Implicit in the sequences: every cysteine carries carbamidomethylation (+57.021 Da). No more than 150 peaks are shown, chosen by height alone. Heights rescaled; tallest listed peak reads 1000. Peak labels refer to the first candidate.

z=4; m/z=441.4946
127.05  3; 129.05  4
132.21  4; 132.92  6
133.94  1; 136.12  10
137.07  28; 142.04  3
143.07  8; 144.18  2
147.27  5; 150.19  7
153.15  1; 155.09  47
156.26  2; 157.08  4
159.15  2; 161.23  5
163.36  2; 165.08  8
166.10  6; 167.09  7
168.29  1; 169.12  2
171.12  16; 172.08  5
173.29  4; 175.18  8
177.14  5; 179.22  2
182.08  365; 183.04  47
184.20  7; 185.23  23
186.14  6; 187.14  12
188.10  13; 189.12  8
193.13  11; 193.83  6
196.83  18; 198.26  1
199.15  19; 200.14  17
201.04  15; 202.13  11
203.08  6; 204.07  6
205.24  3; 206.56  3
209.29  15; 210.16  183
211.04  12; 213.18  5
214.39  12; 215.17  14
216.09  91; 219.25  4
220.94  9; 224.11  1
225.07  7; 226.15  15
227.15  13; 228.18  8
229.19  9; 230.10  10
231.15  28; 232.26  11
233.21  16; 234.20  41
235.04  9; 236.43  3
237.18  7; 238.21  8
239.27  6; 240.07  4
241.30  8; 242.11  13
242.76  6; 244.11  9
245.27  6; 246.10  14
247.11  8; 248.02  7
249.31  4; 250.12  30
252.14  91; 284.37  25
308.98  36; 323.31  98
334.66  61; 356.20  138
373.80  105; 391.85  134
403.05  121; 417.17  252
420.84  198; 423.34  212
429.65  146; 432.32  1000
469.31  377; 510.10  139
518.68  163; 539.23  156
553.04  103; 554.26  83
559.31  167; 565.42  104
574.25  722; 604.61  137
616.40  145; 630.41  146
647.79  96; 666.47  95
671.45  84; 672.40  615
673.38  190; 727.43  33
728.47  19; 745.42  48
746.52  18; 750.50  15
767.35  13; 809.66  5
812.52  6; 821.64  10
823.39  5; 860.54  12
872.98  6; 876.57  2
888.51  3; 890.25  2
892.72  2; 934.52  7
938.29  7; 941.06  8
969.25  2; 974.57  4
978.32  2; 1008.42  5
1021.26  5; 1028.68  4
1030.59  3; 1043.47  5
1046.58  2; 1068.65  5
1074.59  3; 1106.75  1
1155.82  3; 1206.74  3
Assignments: y1-H2O 137.07 | y1 155.09 | y5++ 308.98 | y3 356.20 | y7-H2O++ 420.84 | y7++ 429.65 | b11+++ 432.32 | y4 469.31 | b9++ 510.10 | b10-H2O++ 565.42 | b10++ 574.25 | y5 616.40 | b11++ 647.79 | y6-NH3 727.43 | y6-NH3 M+1 728.47
Match: K[Label:13C(6)15N(2)]ALGNHIYNQFINSK[Label:13C(6)15N(2)]
ID confidence: secure
PTMs: a heavy SILAC label on K1 and a heavy SILAC label on K15 | Explained intensity: 41% | Bonds covered: 6 of 14

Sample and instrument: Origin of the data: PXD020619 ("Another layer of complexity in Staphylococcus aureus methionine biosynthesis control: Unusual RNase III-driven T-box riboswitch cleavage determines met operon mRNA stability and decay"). Taxonomy: Staphylococcus aureus subsp. aureus str. Newman. Sample details: strain: Newman; material: cells; medium: chemically defined medium without methionine; treatment: methionine addition after methionine deprivation; dose: 10 mM methionine. enzyme=trypsin. MS2 resolution: low (0.5 m/z tolerance).